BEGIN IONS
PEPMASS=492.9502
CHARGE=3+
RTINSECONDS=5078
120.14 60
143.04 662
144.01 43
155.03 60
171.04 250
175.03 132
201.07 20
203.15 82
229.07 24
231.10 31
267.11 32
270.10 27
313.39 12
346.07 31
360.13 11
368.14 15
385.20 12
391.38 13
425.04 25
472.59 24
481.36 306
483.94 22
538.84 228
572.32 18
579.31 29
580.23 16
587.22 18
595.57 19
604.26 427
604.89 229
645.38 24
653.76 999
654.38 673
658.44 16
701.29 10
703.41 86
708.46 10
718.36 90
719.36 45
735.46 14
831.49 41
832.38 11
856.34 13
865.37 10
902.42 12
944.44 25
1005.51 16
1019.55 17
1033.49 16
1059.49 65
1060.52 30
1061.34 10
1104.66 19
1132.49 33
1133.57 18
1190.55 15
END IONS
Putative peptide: AVVMDLLRQYLR
Confidence: near certain
Mass error: +0.3 ppm | Explained intensity: 67% | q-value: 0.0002 | From protein: Acetyl-CoA carboxylase 1 (Acaca, Q5SWU9) | Protein positions: 984-995 | Neutral mass: 1475.829 Da | Residues whose order the peaks leave open: L7-R8, Q9-L11
Fragment matches:
* 175.03 = y1
* 579.31 = y4
* 425.04 = y6++
* 481.36 = y7++
* 538.84 = y8++
* 604.26 = y9++
* 653.76 = y10++
* 703.41 = y11++
* 171.04 = b2
* 201.07 = b4++
* 718.36 = y5-NH3
* 831.49 = y6-NH3
* 944.44 = y7-NH3
* 1059.49 = y8-NH3
* 143.04 = a2
* 719.36 = y5-NH3 M+1
* 832.38 = y6-NH3 M+1
* 1060.52 = y8-NH3 M+1

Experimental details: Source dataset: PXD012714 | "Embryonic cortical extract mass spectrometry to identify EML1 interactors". Organism: Mus musculus. The digestion used trypsin. Instrument: Orbitrap Fusion; fragmentation: HCD. Fragments were measured at unit resolution, so match them within 0.5 m/z.